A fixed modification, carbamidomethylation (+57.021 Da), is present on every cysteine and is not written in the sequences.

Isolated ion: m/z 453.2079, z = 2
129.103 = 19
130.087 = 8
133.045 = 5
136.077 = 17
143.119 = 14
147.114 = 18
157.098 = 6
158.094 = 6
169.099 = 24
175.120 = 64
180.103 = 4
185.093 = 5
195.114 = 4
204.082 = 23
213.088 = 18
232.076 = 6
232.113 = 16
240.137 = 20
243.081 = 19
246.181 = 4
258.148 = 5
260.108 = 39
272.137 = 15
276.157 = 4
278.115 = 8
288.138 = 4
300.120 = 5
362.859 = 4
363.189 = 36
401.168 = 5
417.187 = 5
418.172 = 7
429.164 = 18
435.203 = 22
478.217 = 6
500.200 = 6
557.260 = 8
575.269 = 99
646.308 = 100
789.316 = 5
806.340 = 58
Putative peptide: VCAPDSEK
Estimated confidence: 99%
Other possibilities: none in contention
PTMs: only the fixed ones; Formula: C36H60N10O15S; Theoretical neutral mass: 904.3960 Da; Matched intensity: 70%; Measured neutral mass: 904.401 Da
Identified fragments: 129.103 (y1-H2O), 130.087 (y1-NH3), 133.045 (imm C(cam)), 147.114 (y1), 169.099 (internal AP), 185.093 (internal PD-CO), 204.082 (internal CA-CO), 213.088 (internal PD), 232.076 (internal CA), 232.113 (a2), 258.148 (y2-H2O), 260.108 (b2), 276.157 (y2), 288.138 (y5 2+), 300.120 (internal PDS), 363.189 (y3), 429.164 (internal PDSE), 478.217 (y4), 557.260 (y5-H2O), 575.269 (y5), 646.308 (y6), 789.316 (y7-NH3), 806.340 (y7)

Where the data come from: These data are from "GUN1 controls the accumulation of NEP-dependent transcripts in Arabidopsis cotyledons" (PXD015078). Sample from Arabidopsis thaliana. Enzyme used for proteolysis: trypsin. Instrument: Q Exactive.